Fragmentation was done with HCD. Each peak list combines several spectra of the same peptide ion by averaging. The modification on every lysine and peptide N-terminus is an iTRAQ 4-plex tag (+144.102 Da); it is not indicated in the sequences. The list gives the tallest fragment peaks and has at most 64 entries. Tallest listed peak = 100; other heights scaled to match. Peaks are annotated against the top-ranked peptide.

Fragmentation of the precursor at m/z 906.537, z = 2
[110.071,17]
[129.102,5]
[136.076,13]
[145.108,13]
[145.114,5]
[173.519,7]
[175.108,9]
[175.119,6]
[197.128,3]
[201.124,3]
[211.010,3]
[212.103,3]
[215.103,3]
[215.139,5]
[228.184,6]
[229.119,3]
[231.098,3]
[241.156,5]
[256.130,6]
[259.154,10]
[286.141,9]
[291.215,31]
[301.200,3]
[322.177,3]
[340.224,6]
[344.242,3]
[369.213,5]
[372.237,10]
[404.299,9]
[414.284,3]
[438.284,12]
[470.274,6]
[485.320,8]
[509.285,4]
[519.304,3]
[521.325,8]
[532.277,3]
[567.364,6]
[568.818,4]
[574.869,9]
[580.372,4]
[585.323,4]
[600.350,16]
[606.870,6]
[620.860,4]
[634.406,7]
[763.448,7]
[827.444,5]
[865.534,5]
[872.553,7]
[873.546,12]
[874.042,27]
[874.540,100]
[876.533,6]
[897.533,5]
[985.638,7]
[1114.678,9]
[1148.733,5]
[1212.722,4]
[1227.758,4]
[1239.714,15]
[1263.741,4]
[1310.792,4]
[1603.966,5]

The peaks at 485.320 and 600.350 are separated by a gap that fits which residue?
The spacing comes out at 115.030. That corresponds to aspartate (D), residue mass 115.027.

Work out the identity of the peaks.
* 291.215 = y1
* 438.284 = y2
* 585.323 = y3
* 827.444 = y5
* 1212.722 = y7
* 606.870 = y7(2+)
* 259.154 = b1
* 372.237 = b2
* 485.320 = b3
* 600.350 = b4
* 872.553 = b5
* 985.638 = b6
* 1114.678 = b7
* 1227.758 = b8
* 521.325 = y3-CH4SO
* 634.406 = y4-CH4SO
* 763.448 = y5-CH4SO
* 876.533 = y6-CH4SO
* 1148.733 = y7-CH4SO
* 574.869 = y7-CH4SO(2+)
* 1310.792 = b9-CH4SO
* 344.242 = a2
* 874.540 = precursor-CH4SO(2+)
* 897.533 = precursor-H2O(2+)
* 145.108 = intact tag

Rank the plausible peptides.
NILDKIELM[+15.9949]FK 0.99

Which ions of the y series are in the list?
y1, y2, y3, y5 and y7.

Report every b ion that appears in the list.
b1, b2, b3, b4, b5, b6, b7 and b8.